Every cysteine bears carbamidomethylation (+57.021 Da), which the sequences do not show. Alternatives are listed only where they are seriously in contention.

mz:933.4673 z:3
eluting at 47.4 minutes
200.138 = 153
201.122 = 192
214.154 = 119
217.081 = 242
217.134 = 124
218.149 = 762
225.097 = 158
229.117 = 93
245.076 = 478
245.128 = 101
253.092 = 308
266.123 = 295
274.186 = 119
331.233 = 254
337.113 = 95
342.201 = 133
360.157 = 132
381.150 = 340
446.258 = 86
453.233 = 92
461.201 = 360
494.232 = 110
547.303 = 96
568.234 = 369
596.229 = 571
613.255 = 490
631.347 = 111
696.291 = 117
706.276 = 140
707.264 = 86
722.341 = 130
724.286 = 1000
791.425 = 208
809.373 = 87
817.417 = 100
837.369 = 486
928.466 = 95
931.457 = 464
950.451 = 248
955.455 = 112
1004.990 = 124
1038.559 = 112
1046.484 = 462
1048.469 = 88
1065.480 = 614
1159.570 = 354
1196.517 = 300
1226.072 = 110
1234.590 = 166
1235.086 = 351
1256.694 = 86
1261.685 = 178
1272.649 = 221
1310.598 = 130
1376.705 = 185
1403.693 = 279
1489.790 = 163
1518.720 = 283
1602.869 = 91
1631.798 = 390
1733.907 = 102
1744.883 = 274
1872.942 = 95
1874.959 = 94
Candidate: DEVDHQILDMLIDNTRVPFTDIAK
Confidence: 0.99
Modifications: none
Formula: C122H196N32O41S
Precursor mass error: -5.6 ppm
Cleavages seen: 15 of 23
From protein: Transcriptional regulator, AsnC family (Fjoh_2805, A5FG46)
Location: 7-30
Neutral mass: 2797.380 Da
Residues whose order the peaks leave open: D1-E2, V3-H5, N14-V17, P18-F19, A23-K24
Ion assignments: y2 = 218.149, y3 = 331.233, y4 = 446.258, y5 = 547.303, y7 = 791.425, y11 = 1261.685, y11++ = 631.347, y12 = 1376.705, y13 = 1489.790, y14 = 1602.869, y15 = 1733.907, b2 = 245.076, b5 = 596.229, b6 = 724.286, b7 = 837.369, b8 = 950.451, b9 = 1065.480, b10 = 1196.517, b21++ = 1234.590, y2-H2O = 200.138, y2-NH3 = 201.122, b6-H2O = 706.276, b6-NH3 = 707.264, b21-NH3++ = 1226.072, a2 = 217.081, a5 = 568.234, a6 = 696.291, a7 = 809.373, int ML-CO = 217.134, int DH-CO = 225.097, int EV = 229.117, int ML = 245.128, int DH = 253.092, int HQ = 266.123, int ILD = 342.201, int LDM = 360.157, int DHQ = 381.150, int PFTD = 461.201, int DHQI = 494.232, b21++ isotope = 1235.086

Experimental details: The sample derives from Flavobacterium johnsoniae UW101. Sample conditions: strain: UW101; material: soluble fraction; extract: SDS-PAGE gel bands, trypsin digest. Digestion: trypsin. Tandem mass spectra were obtained on Orbitrap Fusion Lumos.